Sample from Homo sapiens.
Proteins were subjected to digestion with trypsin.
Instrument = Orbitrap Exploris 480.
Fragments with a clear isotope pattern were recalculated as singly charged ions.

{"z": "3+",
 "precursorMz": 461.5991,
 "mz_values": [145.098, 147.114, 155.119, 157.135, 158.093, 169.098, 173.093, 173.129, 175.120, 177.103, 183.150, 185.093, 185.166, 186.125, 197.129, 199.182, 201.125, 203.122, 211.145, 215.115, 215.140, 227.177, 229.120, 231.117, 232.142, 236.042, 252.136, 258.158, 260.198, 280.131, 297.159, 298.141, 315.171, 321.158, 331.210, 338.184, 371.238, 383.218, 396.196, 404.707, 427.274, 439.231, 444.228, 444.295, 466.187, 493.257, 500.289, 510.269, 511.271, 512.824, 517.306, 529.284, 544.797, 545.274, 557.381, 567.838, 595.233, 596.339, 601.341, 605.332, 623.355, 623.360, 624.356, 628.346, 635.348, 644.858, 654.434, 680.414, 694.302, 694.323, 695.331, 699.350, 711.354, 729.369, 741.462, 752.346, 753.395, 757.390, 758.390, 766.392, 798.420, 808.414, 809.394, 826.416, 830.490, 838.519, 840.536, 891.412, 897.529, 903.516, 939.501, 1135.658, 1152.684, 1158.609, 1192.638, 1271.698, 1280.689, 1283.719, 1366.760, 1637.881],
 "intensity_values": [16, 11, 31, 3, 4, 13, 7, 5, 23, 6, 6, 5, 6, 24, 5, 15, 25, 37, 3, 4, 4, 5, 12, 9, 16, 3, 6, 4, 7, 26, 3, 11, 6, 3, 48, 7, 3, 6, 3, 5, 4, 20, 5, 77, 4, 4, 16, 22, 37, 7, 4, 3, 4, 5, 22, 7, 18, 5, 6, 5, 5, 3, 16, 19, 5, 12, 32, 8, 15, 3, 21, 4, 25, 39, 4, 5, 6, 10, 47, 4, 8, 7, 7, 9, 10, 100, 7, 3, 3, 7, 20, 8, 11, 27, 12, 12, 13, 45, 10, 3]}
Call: VMEK[Carbamidomethyl]PSPLLVGR (confidence 60%); else VME[Carbamidomethyl]KPSPLLVGR (confidence 15%)
Marked peaks (top candidate): y1-NH3 158.093; y1 175.120; internal PL-CO 183.150; internal PS 185.093; internal LL-CO 199.182; a2 203.122; internal PL 211.145; y2-NH3 215.115; internal LL 227.177; b2 231.117; y2 232.142; y3 331.210; y7++ 371.238; b7-H2O++ 404.707; y4-NH3 427.274; y4 444.295; b4 545.274; y5 557.381; y10-H2O++ 567.838; y6 654.434; b6-H2O 711.354; b6 729.369; y7 741.462; a7 798.420; b7-H2O 808.414; b7-NH3 809.394; b7 826.416; y8 838.519; b8 939.501; y10-NH3 1135.658; y10 1152.684; y11 1283.719